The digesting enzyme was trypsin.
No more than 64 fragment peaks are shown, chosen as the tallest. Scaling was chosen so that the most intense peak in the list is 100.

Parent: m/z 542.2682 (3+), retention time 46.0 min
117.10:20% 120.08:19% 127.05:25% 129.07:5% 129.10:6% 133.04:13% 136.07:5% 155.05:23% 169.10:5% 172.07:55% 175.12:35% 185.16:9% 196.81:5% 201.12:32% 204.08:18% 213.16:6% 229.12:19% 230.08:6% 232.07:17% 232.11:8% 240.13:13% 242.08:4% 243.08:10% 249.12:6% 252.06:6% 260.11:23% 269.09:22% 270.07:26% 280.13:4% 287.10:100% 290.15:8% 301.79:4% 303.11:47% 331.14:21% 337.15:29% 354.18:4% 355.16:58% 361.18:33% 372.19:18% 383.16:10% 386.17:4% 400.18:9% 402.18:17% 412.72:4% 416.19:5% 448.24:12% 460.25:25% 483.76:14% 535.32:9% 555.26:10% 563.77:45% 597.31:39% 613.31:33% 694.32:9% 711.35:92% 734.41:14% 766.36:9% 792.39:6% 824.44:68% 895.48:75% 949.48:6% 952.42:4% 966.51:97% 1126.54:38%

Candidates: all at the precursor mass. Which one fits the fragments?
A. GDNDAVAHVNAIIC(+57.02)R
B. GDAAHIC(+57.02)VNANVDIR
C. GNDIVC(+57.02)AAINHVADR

C
Number of matched b and y ions: 3 for A, 1 for B and 17 for C.

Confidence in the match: very strong, 99%
Annotated peaks:
| m/z | ion |
|---|---|
| 287.10 | b3 |
| 966.51 | y9 |
| 711.35 | y6 |
| 895.48 | y8 |
| 824.44 | y7 |
| 172.07 | b2 |
| 303.11 | C(+57.02)AA internal |
| 563.77 | y10++ |
| 597.31 | y5 |
| 1126.54 | y10 |
| 175.12 | y1 |
| 613.31 | y11++ |
| 361.18 | y3 |
| 201.12 | DI-CO internal |
| 270.07 | b3-NH3 |
| 460.25 | y4 |
| 155.05 | b2-NH3 |
| 260.11 | VC(+57.02) internal |
| 269.09 | b3-H2O |
| 331.14 | VC(+57.02)A internal |
| 229.12 | DI internal |
| 204.08 | C(+57.02)A-CO internal |
| 372.19 | a4 |
| 232.07 | C(+57.02)A internal |
| 402.18 | VC(+57.02)AA internal |
| 483.76 | y9++ |
| 133.04 | imm. C(cam) |
| 448.24 | y8++ |
| 383.16 | b4-NH3 |
| 555.26 | y10-NH3++ |
| 185.16 | IV-CO internal |
| 694.32 | y6-NH3 |
| 400.18 | b4 |
| 232.11 | VC(+57.02)-CO internal |
| 290.15 | y2 |
| 949.48 | y9-NH3 |
| 230.08 | ND internal |
| 213.16 | IV internal |
| 416.19 | C(+57.02)AAI internal |